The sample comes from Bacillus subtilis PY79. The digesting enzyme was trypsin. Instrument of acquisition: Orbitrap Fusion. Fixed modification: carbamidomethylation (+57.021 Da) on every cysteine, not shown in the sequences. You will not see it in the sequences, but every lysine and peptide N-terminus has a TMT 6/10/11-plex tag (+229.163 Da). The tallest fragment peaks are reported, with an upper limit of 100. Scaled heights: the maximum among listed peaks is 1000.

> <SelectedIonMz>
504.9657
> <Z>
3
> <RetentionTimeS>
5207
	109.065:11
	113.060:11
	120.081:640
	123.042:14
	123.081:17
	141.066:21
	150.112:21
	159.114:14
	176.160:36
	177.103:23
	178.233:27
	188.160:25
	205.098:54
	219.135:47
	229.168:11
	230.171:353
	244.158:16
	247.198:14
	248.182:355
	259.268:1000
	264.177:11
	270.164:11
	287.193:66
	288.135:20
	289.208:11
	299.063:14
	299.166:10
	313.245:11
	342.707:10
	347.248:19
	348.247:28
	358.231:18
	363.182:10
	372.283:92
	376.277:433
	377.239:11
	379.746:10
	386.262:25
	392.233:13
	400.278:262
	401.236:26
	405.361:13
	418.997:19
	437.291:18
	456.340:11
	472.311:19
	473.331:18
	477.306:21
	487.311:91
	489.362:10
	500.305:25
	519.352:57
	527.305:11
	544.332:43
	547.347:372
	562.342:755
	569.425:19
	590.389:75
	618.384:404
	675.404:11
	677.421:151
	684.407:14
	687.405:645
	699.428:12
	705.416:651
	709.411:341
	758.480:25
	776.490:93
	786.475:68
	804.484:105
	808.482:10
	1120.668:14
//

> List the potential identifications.
GIFASVFGEK
Confidence: 0.99

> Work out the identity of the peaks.
120.081 (immonium F), 177.103 (internal FG-CO), 205.098 (internal FG), 230.171 (whole tag), 244.158 (y2-H2O 2+), 287.193 (b1), 372.283 (a2), 376.277 (y1), 400.278 (b2), 487.311 (y2-H2O), 519.352 (a3), 544.332 (y3-H2O), 547.347 (b3), 562.342 (y3), 590.389 (a4), 618.384 (b4), 677.421 (a5), 687.405 (b5-H2O), 705.416 (b5), 709.411 (y4), 776.490 (a6), 786.475 (b6-H2O), 804.484 (b6), 808.482 (y5)

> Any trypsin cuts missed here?
It has none.